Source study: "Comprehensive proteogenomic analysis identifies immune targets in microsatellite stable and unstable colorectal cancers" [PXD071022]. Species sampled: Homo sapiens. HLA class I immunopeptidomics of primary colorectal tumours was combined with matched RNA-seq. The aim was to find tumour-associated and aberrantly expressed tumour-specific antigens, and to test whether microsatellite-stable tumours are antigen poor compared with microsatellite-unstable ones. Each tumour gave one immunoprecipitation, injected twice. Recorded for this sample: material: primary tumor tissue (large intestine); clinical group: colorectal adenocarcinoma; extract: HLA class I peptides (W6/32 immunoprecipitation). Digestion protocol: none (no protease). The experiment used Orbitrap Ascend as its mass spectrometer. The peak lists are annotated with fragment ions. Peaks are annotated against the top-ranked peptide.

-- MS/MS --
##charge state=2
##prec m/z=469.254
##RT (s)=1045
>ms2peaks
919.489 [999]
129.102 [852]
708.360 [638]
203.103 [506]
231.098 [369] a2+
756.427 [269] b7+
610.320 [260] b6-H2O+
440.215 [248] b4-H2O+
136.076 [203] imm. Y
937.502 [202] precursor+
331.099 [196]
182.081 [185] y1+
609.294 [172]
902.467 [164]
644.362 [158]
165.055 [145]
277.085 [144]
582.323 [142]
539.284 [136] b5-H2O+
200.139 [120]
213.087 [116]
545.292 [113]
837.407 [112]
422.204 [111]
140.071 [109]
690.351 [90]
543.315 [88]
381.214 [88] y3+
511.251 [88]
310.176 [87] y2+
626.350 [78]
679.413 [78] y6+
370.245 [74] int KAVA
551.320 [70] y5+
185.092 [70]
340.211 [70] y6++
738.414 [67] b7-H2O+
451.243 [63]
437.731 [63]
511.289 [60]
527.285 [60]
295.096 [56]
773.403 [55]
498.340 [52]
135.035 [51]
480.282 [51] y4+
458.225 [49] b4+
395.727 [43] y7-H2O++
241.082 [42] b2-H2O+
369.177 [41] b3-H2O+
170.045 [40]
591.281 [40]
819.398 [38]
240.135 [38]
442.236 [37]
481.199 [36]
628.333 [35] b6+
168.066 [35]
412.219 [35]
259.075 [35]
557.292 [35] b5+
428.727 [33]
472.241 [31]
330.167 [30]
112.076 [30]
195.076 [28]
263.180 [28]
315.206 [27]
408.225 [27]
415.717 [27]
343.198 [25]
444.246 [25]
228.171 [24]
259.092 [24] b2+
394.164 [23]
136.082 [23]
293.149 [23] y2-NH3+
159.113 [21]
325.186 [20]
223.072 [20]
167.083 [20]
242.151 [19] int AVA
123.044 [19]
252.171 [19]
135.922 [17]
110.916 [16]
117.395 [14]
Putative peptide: EEKAVAKY
ID confidence: 0.99
Other candidates: none in contention
Modifications: none | Elemental formula: C42H68N10O14 | Intensity explained: 30% | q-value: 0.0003 | Protein match: Translocation protein SEC62 (SEC62, Q99442) | Position in protein: 20-27 | Species: Homo sapiens | Precursor neutral mass: 936.493 Da | Residues the ladder does not order: none
Probably co-isolated: TEVKSVEM(ox), 2+, precursor 469.73. Ions: y2+ 295.096, b3+ 330.167, y3+ 394.164, y4+ 481.199, b5+ 545.292, y5+ 609.294, b6+ 644.362, y6+ 708.360, b7+ 773.403, y7+ 837.407